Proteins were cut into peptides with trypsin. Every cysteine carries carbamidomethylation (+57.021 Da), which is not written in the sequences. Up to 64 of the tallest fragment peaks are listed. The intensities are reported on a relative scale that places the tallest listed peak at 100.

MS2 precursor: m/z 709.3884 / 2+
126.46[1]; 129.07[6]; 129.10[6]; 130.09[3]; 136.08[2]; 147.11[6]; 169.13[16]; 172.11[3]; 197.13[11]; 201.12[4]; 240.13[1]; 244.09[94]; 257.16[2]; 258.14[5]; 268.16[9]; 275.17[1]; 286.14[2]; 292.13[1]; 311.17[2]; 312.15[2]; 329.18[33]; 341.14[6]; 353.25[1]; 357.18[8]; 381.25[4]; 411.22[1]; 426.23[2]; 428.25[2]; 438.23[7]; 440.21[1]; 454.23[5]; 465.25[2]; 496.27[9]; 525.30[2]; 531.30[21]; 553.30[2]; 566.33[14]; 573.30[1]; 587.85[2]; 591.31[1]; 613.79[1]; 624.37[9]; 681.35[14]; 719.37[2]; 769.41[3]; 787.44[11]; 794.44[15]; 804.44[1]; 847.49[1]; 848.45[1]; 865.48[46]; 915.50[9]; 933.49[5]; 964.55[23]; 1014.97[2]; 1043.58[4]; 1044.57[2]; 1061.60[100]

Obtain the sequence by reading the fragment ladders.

For the precursor at m/z 709.3884 in charge state 2+, the neutral mass is 1416.762 Da.

From a start of water plus a proton (19.018), the y ions read from the C-terminal end:
y1 147.11: +128.09 = K
y2 275.17: +128.06 = Q
y3 438.23: +163.06 = Y
y4 566.33: +128.10 = K
y5 681.35: +115.02 = D
y6 794.44: +113.09 = L/I
y7 865.48: +71.04 = A
y8 964.55: +99.07 = V
y9 1061.60: +97.05 = P
Gap from the last y ion to MH+: 356.17 = a gap, left open

b ions in order from the N-terminus, measured from a proton (1.007):
b? 129.07: +128.06 = possibly Q, or A + G
b? 244.09: +115.02 = D
b? 357.18: +113.09 = L/I
b? 454.23: +97.05 = P
b? 553.30: +99.07 = V

Partial sequence: [gap 128.06]DLPVALDKYQK. Each L may be isoleucine.

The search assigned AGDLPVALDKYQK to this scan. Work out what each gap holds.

128.06 = AG (calculated 128.059)
Peptide mass: 1416.761 Da (calculated).

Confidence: 0.99
Fragment annotation:
1061.60  y9+
244.09  b3+
865.48  y7+
329.18  a4+
964.55  y8+
531.30  y9++
169.13  int PV-CO
794.44  y6+
681.35  y5+
566.33  y4+
197.13  int PV
496.27  int PVALD
624.37  int PVALDK
268.16  int PVA
357.18  b4+
438.23  y3+
129.07  b2+
147.11  y1+
129.10  y1-H2O+
454.23  b5+
258.14  y2-NH3+
1043.58  y9-H2O+
381.25  int LPVA
130.09  y1-NH3+
553.30  b6+
587.85  y10++
1044.57  y9-NH3+
426.23  a5+
286.14  int GDL
136.08  immonium Y
428.25  int ALDK
257.16  y2-H2O+
525.30  a6+
848.45  y7-NH3+
275.17  y2+
292.13  int YQ